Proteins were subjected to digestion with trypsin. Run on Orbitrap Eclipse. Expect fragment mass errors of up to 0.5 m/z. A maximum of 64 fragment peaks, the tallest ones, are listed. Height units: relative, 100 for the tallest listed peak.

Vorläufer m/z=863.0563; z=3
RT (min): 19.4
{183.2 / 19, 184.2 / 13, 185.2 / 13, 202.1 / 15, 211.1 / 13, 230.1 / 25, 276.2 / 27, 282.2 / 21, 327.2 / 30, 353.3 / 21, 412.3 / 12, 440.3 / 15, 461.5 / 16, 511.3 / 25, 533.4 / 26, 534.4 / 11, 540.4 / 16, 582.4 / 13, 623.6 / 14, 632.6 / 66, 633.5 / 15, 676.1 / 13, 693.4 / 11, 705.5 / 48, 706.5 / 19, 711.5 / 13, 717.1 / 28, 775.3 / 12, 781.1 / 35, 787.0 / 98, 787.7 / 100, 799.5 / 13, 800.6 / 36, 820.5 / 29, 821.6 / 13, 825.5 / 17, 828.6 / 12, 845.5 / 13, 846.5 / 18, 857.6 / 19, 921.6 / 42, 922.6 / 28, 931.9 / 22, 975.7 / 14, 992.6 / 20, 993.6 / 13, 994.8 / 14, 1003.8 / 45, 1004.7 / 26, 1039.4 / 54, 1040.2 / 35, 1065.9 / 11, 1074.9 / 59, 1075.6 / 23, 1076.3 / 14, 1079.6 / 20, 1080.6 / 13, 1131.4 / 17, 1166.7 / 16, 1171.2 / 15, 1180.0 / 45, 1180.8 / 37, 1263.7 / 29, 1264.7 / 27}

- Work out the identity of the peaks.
  a2 at 202.1, b2 at 230.1, y2 at 276.2, b3 at 327.2, y6++ at 353.3, a4 at 412.3, b4 at 440.3, y8++ at 461.5, b5 at 511.3, y4 at 533.4, y4 iso1 at 534.4, y10++ at 540.4, b6 at 582.4, y12++ at 632.6, y13++ at 676.1, y21+++ at 693.4, y6 at 705.5, y6 iso1 at 706.5, b15++ at 711.5, y24+++ at 787.0, y7 at 820.5, y7 iso1 at 821.6, b9-H2O at 845.5, b9-NH3 at 846.5, y8 at 921.6, y8 iso1 at 922.6, y9 at 992.6, y20++ at 1003.8, y21++ at 1039.4, y22++ at 1074.9, y10 at 1079.6, y10 iso1 at 1080.6, y23++ at 1131.4, y11 at 1166.7, y24++ at 1180.0, y12 at 1263.7, y12 iso1 at 1264.7

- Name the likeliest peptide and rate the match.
  NDPLAAGSHSAESSPSSATDGDKETR (secure)

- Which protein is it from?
  Transmembrane protein (TGME49_288710, S8GHE1), residues 586 to 611.

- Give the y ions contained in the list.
  y2, y4, y6, y7, y8, y9, y10, y11, y12, y13, y20, y21, y22, y23 and y24.

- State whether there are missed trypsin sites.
  missed=1; after K23.